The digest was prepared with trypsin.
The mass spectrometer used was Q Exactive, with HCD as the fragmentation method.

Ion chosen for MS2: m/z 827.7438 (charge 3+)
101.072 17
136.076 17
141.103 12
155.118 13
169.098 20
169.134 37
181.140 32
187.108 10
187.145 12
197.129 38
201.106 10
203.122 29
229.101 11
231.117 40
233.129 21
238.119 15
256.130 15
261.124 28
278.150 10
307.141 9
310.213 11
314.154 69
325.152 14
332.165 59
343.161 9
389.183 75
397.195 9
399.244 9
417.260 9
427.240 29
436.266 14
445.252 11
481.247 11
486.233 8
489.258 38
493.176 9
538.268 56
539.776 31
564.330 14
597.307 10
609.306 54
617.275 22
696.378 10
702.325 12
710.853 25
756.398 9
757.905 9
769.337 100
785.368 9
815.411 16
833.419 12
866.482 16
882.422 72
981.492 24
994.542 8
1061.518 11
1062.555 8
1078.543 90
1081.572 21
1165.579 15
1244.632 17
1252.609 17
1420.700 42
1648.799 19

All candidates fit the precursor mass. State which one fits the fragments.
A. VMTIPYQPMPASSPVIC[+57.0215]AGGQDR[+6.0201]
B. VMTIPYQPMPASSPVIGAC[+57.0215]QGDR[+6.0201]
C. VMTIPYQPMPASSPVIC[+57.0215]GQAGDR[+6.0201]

A; VMTIPYQPMPASSPVIC[+57.0215]AGGQDR[+6.0201]. The b and y ion matches total 19 for A, 17 for B and 17 for C.

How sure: 99%
Fragment ions:
- 769.337: y7
- 1078.543: y10
- 389.183: int. PYQ
- 882.422: y8
- 314.154: b3-H2O
- 332.165: b3
- 538.268: y5
- 609.306: y6
- 1420.700: y14
- 231.117: b2
- 197.129: int. PV
- 169.134: int. PV-CO
- 181.140: y1
- 539.776: y10^2
- 203.122: a2
- 427.240: b4-H2O
- 261.124: y5-NH3^2
- 710.853: y14^2
- 981.492: y9
- 617.275: int. PYQPM
- 169.098: int. PA
- 1648.799: y16
- 1252.609: y12
- 101.072: Q immonium
- 136.076: Y immonium
- 815.411: b7-H2O
- 1165.579: y11
- 256.130: int. PAS
- 238.119: int. PAS-H2O
- 141.103: int. PA-CO
- 833.419: b7
- 1061.518: b9
- 310.213: int. PVI
- 229.101: int. PM
- 481.247: y4
- 445.252: b4
- 201.106: int. PM-CO
- 397.195: int. PMPA
- 343.161: int. PASS
- 486.233: int. PYQP